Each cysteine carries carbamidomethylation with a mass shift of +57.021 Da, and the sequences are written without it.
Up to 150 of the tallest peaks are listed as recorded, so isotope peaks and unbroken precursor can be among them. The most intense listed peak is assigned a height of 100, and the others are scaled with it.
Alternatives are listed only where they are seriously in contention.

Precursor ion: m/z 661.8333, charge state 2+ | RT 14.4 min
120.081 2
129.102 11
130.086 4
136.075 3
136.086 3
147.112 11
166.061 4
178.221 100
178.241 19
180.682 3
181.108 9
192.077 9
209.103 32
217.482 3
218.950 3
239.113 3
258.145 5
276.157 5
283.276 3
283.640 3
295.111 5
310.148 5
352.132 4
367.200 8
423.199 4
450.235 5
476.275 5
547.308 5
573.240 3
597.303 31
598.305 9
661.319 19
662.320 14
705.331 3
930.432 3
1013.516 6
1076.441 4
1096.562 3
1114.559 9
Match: AHTTTYTATVEK 0.99
Modified residues: none
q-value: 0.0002
Observed mass: 1321.652 Da
Residues the ladder does not order: A1-H2, T4-T7, T9-V10
Labelled peaks: y1-H2O+ = 129.102; y1-NH3+ = 130.086; Imm-Y = 136.075; y1+ = 147.112; a2+ = 181.108; b2+ = 209.103; y2-H2O+ = 258.145; y2+ = 276.157; b3+ = 310.148; y4+ = 476.275; y5+ = 547.308; b9-H2O+ = 930.432; y9+ = 1013.516; y10-H2O+ = 1096.562; y10+ = 1114.559

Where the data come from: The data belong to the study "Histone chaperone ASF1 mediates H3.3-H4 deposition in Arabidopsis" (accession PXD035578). The sample was prepared from Arabidopsis thaliana. Sample details: strain: Col-0; method: IP-MS, 140 min gradient, Orbitrap. The digestion used trypsin. Frag. method: HCD.